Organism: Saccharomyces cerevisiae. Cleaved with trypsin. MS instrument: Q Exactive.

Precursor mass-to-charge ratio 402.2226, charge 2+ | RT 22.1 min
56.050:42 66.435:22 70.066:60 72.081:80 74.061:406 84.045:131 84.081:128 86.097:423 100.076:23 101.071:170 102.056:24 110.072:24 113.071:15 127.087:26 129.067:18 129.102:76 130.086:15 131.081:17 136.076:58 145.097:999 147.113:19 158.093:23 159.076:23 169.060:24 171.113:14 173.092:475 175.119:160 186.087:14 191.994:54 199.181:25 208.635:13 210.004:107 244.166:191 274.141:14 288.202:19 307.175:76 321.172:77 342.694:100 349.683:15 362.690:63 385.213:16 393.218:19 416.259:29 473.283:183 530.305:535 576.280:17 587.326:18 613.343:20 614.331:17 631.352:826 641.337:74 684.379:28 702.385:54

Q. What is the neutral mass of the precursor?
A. 802.431 Da, obtained as 2 × (m/z − 1.00728).

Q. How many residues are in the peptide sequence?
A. 8 residues.

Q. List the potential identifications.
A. TATGGQLR [99%]

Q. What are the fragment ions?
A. a1 = 74.061, imm(Q-NH3) = 84.045, imm(L/I) = 86.097, imm(Q) = 101.071, TG-CO internal = 131.081, a2 = 145.097, y1-NH3 = 158.093, TG internal = 159.076, b2 = 173.092, y1 = 175.119, GQ internal = 186.087, b3 = 274.141, y2 = 288.202, y6-H2O^2 = 307.175, y7-H2O^2 = 342.694, prec-H2O^2 = 393.218, y3 = 416.259, y4 = 473.283, y5 = 530.305, y6-H2O = 613.343, y6-NH3 = 614.331, y6 = 631.352, y7-H2O = 684.379, y7 = 702.385